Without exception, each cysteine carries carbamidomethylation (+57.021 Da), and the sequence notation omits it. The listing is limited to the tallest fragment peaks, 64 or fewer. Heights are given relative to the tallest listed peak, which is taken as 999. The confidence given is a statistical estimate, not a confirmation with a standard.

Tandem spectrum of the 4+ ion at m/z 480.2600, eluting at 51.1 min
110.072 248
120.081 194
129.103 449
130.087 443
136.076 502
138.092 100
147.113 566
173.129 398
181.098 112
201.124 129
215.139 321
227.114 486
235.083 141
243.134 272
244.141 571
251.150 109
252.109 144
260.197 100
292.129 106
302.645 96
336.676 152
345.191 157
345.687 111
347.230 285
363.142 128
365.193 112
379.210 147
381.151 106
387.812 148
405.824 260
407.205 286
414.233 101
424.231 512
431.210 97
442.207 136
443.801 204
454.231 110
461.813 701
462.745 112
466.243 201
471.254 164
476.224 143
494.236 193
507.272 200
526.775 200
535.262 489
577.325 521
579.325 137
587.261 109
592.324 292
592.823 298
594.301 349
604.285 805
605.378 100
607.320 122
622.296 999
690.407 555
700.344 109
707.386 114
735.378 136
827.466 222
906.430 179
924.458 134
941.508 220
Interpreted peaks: imm H 110.072 | y1-H2O 129.103 | y1-NH3 130.087 | imm Y 136.076 | y1 147.113 | internal SI-CO 173.129 | internal SI 201.124 | internal LT 215.139 | b2-NH3 227.114 | internal LE 243.134 | b2 244.141 | internal HL 251.150 | internal NH 252.109 | y2 260.197 | internal YQ 292.129 | b5-H2O++ 302.645 | y3 347.230 | internal ENH-H2O 363.142 | internal NHL 365.193 | a3 379.210 | internal ENH 381.151 | b3 407.205 | y7++ 414.233 | y8-NH3++ 462.745 | internal NHLT 466.243 | y8++ 471.254 | internal LENH 494.236 | a4 507.272 | y9-H2O++ 526.775 | b4 535.262 | y5 577.325 | y10++ 592.324 | y10++ isotope 592.823 | a5 594.301 | b5-H2O 604.285 | b5 622.296 | y6 690.407 | a6 707.386 | b6 735.378 | y7 827.466 | y8 941.508
Ranked matches:
1. SRYQSILENHLTESIK - very likely, 90%
Modifications: none
Intensity explained: 74%
Residues the ladder does not order: S1-R2, L7-E8, T12-E13

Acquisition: Organism of origin: Homo sapiens. Acquired with HCD fragmentation.